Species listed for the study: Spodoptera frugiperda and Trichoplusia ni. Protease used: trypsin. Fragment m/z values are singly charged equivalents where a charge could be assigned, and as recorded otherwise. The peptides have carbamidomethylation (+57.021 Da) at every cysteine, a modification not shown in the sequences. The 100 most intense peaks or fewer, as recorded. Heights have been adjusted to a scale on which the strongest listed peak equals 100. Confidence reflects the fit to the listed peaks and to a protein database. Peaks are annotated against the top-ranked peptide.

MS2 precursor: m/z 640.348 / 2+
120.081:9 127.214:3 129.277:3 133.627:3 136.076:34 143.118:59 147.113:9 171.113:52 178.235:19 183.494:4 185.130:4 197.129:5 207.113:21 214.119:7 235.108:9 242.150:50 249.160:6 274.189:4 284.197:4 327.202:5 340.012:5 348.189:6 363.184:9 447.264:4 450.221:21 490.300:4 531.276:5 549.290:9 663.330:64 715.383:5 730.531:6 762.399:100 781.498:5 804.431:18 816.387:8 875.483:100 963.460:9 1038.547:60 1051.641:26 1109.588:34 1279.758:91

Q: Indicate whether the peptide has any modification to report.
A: No, there is none to report.

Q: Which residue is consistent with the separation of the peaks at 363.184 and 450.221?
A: The separation is 87.037, consistent with serine (S) at residue mass 87.032.

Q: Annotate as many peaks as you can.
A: 136.08 (imm Y), 143.12 (a2), 147.11 (y1), 171.11 (b2), 185.13 (LA internal), 207.11 (AY-CO internal), 214.12 (VN internal), 235.11 (AY internal), 242.15 (b3), 327.20 (LVN internal), 363.18 (y3), 447.26 (AYLV internal), 450.22 (y4), 531.28 (y5-H2O), 549.29 (y5), 663.33 (y6), 762.40 (y7), 875.48 (y8), 1038.55 (y9), 1109.59 (y10)

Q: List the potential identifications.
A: GLAYLVNVSSEK
Estimated confidence: 99%